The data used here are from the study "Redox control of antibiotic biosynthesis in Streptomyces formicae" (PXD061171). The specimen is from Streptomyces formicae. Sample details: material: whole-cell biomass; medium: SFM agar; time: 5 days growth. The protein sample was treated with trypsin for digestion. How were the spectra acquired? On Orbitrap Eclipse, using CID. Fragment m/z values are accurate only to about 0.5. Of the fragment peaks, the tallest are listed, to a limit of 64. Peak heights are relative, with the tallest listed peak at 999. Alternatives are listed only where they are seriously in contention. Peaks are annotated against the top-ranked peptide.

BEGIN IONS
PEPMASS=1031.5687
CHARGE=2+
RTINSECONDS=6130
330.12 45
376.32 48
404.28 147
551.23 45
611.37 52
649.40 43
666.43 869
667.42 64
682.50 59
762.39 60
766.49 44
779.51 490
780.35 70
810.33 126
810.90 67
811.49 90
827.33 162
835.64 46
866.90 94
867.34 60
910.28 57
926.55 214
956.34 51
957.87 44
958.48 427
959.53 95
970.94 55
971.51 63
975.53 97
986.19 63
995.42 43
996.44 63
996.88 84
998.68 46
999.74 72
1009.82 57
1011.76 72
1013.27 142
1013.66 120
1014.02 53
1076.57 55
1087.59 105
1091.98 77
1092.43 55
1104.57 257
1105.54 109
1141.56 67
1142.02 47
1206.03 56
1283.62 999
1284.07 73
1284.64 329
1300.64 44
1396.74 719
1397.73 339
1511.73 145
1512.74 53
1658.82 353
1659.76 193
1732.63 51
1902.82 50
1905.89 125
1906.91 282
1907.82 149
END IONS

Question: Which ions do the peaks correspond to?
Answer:
  762.39 y7
  958.48 y9
  1087.59 y10
  1283.62 y12
  1396.74 y13
  1511.73 y14
  1658.82 y15
  404.28 b1
  551.23 b2
  666.43 b3
  779.51 b4
  975.53 b6
  1104.57 b7
  1300.64 b9
  376.32 a1
  1076.57 a7
  667.42 b3 13C
  780.35 b4 13C
  959.53 y9 13C
  1105.54 b7 13C
  1397.73 y13 13C
  1512.74 y14 13C
  1659.76 y15 13C

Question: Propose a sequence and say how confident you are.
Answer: [TMTpro]-VFDLPVEPVLSAVC[Carbamidomethyl]GR (99%)

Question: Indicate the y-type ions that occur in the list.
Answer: y7, y9, y10, y12, y13, y14 and y15.